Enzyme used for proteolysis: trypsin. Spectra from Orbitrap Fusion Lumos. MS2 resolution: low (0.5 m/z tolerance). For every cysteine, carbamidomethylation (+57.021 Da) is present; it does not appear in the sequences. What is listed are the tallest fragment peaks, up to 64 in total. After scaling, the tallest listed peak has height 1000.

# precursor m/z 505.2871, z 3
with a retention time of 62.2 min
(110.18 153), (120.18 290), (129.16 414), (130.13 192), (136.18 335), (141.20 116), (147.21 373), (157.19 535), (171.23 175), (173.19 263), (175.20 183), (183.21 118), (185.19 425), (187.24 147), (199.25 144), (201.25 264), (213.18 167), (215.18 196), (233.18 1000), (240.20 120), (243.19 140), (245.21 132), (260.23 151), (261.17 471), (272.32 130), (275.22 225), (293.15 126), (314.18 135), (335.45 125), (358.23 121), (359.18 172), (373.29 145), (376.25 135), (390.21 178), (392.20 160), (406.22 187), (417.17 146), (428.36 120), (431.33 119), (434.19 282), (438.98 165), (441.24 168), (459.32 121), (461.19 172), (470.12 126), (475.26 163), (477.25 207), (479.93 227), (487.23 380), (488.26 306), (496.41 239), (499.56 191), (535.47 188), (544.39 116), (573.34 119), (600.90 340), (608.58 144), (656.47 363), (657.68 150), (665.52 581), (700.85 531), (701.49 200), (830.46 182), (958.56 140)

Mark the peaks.
147.21 y1 +K | 260.23 y2 +L | 373.29 y3 +L | 187.24 y3^2 | 573.34 y5 +AE | 701.49 y6 +Q | 830.46 y7 +E | 958.56 y8 +K | 479.93 y8^2 | 544.39 y9^2 +E | 600.90 y10^2 +L | 665.52 y11^2 +E | 700.85 y12^2 +A | 185.19 b2 +LA | 314.18 b3 +E | 129.16 y1-H2O | 157.19 a2 | 499.56 parent-H2O^3

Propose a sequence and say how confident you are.
LAELEKEQAELLK (0.99)

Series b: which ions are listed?
b2 and b3.

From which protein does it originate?
Putative SMC domain-containing protein (SPN3US_0186, G5DES9), residues 643 to 655.

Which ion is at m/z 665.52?
The annotation at m/z 665.52 is y11^2, which stands for the last 11 residues (ELEKEQAELLK), charge 2+.